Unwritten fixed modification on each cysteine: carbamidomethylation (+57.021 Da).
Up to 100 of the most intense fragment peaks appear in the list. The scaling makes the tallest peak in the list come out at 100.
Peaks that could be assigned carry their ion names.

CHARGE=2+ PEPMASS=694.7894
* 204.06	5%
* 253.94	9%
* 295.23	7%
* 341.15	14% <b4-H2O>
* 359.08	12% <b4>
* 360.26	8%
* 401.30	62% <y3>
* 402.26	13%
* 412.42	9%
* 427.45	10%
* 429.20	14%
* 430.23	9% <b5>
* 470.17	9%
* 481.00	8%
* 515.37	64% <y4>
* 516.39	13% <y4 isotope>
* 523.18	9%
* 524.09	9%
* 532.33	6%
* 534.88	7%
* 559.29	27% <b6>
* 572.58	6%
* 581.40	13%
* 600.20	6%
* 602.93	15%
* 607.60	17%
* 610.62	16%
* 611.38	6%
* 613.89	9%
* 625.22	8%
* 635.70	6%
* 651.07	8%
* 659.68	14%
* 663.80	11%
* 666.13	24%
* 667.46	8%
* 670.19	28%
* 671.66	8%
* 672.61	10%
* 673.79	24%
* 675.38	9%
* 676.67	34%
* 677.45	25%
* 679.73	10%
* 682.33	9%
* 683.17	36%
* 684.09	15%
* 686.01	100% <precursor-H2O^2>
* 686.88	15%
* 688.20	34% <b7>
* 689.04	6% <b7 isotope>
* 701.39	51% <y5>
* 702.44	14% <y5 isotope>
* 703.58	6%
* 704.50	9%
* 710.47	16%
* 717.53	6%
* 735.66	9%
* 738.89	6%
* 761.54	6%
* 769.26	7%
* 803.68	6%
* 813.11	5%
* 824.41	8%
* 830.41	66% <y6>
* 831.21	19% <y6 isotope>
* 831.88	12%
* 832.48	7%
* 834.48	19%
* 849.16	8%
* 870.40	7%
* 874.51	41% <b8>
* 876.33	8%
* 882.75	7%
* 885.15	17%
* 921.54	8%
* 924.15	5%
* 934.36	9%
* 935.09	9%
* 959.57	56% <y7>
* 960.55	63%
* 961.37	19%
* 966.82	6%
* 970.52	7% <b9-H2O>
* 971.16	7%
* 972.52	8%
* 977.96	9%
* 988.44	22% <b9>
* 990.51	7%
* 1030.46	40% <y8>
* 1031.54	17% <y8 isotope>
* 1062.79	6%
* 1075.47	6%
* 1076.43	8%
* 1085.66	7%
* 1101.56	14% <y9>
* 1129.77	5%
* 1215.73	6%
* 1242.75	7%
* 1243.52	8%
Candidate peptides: {"DN[Deamidated]GAAEEWNPER": "high, 95%"}
Elemental formula: C57H81N17O24 | Monoisotopic mass: 1387.5640 Da | Error: +0.2 ppm | Explained intensity: 44% | Backbone bonds with an ion: 7 of 11 | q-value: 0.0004 | Measured neutral mass: 1387.564 Da | Order taken from the database: D1-G3, P10-R12

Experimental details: Sample source (organism): Eubacterium limosum. The study asks which enzymes let the human gut acetogen Eubacterium limosum demethylate proline betaine to N-methyl proline. Cells grown on defined medium with proline betaine were profiled by proteomics, and the proteomes were compared with lactate-grown cells to find the proline betaine:tetrahydrofolate methyltransferase system. Sample details: strain: ATCC 8486; material: cells; medium: defined medium with 50 mM proline betaine; treatment: growth substrate proline betaine. enzyme=trypsin. Acquisition instrument: Orbitrap Fusion. Low-resolution MS/MS; allow 0.5 m/z on fragment masses.